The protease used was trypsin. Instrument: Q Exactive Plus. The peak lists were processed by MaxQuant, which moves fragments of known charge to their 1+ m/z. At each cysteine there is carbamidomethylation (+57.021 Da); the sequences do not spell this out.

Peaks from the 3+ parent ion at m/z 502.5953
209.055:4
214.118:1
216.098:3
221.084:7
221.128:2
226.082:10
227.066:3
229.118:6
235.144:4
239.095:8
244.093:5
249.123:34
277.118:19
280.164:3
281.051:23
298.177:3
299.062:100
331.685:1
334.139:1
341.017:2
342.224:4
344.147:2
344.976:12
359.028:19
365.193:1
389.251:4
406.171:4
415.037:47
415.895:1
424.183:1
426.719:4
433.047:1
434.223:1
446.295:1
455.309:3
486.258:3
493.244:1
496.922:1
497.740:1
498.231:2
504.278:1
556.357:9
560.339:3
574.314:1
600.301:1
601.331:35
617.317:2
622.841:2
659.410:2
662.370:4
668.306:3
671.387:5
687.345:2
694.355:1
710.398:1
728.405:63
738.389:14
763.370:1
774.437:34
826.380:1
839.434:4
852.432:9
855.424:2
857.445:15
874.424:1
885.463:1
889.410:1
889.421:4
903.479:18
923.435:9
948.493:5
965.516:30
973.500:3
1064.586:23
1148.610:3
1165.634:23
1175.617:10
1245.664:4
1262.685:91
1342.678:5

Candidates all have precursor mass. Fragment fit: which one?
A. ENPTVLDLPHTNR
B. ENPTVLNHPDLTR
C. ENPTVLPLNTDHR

B; ENPTVLNHPDLTR. Matched b and y ions by option: 7 for A, 11 for B and 7 for C.

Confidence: 99%
Ion assignments: y3 +LTR = 389.25 | y4 +D = 504.28 | y5 +P = 601.33 | y6 +H = 738.39 | y7 +N = 852.43 | y7++ = 426.72 | y8 +L = 965.52 | y9 +V = 1064.59 | y10 +T = 1165.63 | y11 +P = 1262.69 | b2 +EN = 244.09 | y8-NH3 = 948.49 | y10-NH3 = 1148.61 | y10-H2O++ = 574.31 | y11-NH3 = 1245.66 | y11-H2O++ = 622.84 | b2-H2O = 226.08 | b2-NH3 = 227.07 | b4-H2O = 424.18 | b9-NH3++ = 493.24 | a2 = 216.10 | precursor-NH3+++ = 496.92 | internal PTV-H2O = 280.16 | internal PTV = 298.18 | internal LNH = 365.19